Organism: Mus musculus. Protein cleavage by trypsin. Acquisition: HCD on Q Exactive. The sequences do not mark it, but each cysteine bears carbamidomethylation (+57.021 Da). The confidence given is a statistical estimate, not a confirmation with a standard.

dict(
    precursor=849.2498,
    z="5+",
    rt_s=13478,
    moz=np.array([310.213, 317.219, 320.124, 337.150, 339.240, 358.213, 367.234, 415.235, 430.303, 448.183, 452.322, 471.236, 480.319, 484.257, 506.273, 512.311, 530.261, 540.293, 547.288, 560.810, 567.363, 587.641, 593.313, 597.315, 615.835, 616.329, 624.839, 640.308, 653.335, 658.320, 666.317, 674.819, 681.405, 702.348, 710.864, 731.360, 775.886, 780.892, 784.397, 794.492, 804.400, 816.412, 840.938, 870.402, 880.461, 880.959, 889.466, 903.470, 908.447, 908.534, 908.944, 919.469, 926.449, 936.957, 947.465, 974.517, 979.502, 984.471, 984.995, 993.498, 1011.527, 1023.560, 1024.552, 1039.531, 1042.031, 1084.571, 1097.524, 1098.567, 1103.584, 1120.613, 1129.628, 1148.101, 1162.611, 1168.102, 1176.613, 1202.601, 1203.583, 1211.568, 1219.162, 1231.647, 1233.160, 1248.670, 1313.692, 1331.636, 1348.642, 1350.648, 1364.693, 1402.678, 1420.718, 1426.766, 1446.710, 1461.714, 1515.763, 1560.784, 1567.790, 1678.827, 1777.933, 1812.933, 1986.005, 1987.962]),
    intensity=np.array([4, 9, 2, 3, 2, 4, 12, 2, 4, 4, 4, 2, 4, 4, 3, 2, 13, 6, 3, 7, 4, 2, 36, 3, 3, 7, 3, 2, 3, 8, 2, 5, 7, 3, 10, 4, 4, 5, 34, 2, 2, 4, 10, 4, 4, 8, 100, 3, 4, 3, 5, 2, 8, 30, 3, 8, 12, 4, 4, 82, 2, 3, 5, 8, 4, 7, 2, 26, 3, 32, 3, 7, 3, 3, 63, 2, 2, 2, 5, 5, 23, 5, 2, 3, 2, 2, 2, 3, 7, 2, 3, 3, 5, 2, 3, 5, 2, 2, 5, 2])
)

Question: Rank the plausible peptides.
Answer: AFIAHGGTNGIYEAIYHGIPIVGIPLFGDQPDNINHIVAK
Posterior probability: 99%

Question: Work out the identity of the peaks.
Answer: internal PIV 310.213, y3 317.219, internal FGD 320.124, internal PLF 358.213, internal PIVG 367.234, internal PLFG 415.235, y4 430.303, internal FGDQ 448.183, internal IYHG 471.236, internal PIVGI 480.319, internal PLFGD 530.261, b5 540.293, y10 2+ 560.810, y5 567.363, y16 3+ 593.313, b6 597.315, y11-H2O 2+ 615.835, y11-NH3 2+ 616.329, y11 2+ 624.839, internal PLFGDQ 658.320, b13 2+ 666.317, y6 681.405, y13-NH3 2+ 702.348, y13 2+ 710.864, y14-NH3 2+ 775.886, y14 2+ 784.397, y7 794.492, y15 2+ 840.938, y16-H2O 2+ 880.461, y16-NH3 2+ 880.959, y16 2+ 889.466, b17 2+ 908.447, y8 908.534, b17 2+ iso1 908.944, b10 926.449, b18 2+ 936.957, y18 2+ 974.517, b19 2+ 993.498, y9 1023.560, b11 1039.531, b20 2+ 1042.031, b21 2+ 1098.567, y10-NH3 1103.584, y10 1120.613, b22 2+ 1148.101, b23-NH3 2+ 1168.102, b23 2+ 1176.613, b12 1202.601, y11-NH3 1231.647, b24 2+ 1233.160, y11 1248.670, b13 1331.636, b14 1402.678, y13 1420.718, b15 1515.763, y14 1567.790, b16 1678.827, y16 1777.933, b19 1986.005

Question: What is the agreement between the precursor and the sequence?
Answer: The mass error is +1.5 ppm, as the calculated m/z is 849.2485.

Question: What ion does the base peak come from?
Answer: The signal at m/z 889.466 is annotated y16 2+: the last 16 residues (PLFGDQPDNINHIVAK), charge 2+.

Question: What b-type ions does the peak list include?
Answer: b5, b6, b10, b11, b12, b13, b14, b15, b16, b17, b18, b19, b20, b21, b22, b23 and b24.

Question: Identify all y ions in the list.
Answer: y3, y4, y5, y6, y7, y8, y9, y10, y11, y13, y14, y15, y16 and y18.